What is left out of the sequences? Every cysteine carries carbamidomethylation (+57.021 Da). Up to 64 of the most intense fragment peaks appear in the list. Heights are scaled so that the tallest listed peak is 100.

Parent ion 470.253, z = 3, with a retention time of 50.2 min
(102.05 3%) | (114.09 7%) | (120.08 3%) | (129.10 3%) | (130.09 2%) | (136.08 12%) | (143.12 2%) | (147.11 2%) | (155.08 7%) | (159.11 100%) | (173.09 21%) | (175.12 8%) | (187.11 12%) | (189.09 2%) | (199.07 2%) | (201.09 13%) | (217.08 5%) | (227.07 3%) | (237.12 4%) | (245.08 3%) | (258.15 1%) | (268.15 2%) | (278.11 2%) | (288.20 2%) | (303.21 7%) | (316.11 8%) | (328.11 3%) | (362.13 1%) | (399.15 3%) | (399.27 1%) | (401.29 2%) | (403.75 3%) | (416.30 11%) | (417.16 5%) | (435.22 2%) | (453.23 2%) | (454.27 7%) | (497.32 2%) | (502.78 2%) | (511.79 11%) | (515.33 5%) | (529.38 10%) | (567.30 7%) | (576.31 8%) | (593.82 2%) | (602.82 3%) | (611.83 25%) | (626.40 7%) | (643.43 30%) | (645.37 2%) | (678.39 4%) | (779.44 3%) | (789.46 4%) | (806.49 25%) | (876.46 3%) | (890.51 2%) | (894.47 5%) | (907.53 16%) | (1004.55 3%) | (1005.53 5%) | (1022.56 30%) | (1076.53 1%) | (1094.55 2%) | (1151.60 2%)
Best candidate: SVAEDTYNILRK 0.99
PTMs: none; Chemical formula: C61H101N17O21; Calculated mass: 1407.7358 Da; Explained intensity: 85%; Backbone bonds with an ion: 10 of 11; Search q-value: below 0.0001; Protein match: Outer envelope pore protein 16 (KIW84_057846, A0A9D4X498); Location: 44-55; Organism: Pisum sativum; Observed mass: 1407.737 Da
Peaks accounted for:
147.11 → y1+
303.21 → y2+
416.30 → y3+
529.38 → y4+
643.43 → y5+
806.49 → y6+
403.75 → y6++
907.53 → y7+
454.27 → y7++
1022.56 → y8+
511.79 → y8++
1151.60 → y9+
576.31 → y9++
611.83 → y10++
187.11 → b2+
258.15 → b3+
129.10 → y1-H2O+
130.09 → y1-NH3+
399.27 → y3-NH3+
626.40 → y5-NH3+
789.46 → y6-NH3+
890.51 → y7-NH3+
1004.55 → y8-H2O+
1005.53 → y8-NH3+
502.78 → y8-H2O++
567.30 → y9-H2O++
602.82 → y10-H2O++
159.11 → a2+
173.09 → int AE-CO
189.09 → int DT-CO
199.07 → int DT-H2O
201.09 → int AE
217.08 → int DT
227.07 → int ED-H2O
245.08 → int ED
278.11 → int YN
316.11 → int AED
417.16 → int AEDT
497.32 → int NILR
102.05 → immonium E
136.08 → immonium Y

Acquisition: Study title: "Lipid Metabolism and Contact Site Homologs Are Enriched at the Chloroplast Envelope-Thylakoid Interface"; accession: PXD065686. Biological source: Lathyrus oleraceus. Conditions of this sample: material: chloroplast membrane fraction; extract: sucrose gradient membrane fraction, in-gel tryptic digest. The peptides result from digestion with trypsin. The instrument used was Orbitrap Eclipse.